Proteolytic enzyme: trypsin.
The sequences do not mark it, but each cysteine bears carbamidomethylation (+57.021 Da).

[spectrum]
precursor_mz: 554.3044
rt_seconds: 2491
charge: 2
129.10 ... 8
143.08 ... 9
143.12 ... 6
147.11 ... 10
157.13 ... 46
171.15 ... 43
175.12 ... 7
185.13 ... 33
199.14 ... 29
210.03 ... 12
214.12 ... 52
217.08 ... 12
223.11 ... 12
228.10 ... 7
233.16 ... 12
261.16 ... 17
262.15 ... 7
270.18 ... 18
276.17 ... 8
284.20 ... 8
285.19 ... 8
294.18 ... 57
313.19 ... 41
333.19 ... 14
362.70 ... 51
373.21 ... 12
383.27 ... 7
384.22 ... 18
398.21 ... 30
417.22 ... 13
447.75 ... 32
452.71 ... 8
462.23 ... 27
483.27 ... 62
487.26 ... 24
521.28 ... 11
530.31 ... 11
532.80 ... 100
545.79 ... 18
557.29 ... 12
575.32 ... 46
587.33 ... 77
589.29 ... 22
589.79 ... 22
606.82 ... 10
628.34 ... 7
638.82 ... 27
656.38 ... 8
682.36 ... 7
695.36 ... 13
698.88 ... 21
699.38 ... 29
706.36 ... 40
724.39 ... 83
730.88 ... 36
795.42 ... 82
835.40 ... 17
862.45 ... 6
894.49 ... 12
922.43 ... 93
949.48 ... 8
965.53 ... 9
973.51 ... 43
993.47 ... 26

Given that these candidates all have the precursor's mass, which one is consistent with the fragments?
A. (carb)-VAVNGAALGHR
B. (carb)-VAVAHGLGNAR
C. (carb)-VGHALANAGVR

B, that is, (carb)-VAVAHGLGNAR. The counts of b and y ions that match are 10 for A, 17 for B and 7 for C.

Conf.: 90%
Ions assigned:
175.12,y(1)
417.22,y(4)
530.31,y(5)
587.33,y(6)
724.39,y(7)
362.70,y(7) 2+
795.42,y(8)
398.21,y(8) 2+
894.49,y(9)
447.75,y(9) 2+
965.53,y(10)
483.27,y(10) 2+
143.08,b(1)
214.12,b(2)
313.19,b(3)
384.22,b(4)
521.28,b(5)
285.19,a(3)
545.79,parent-NH3 2+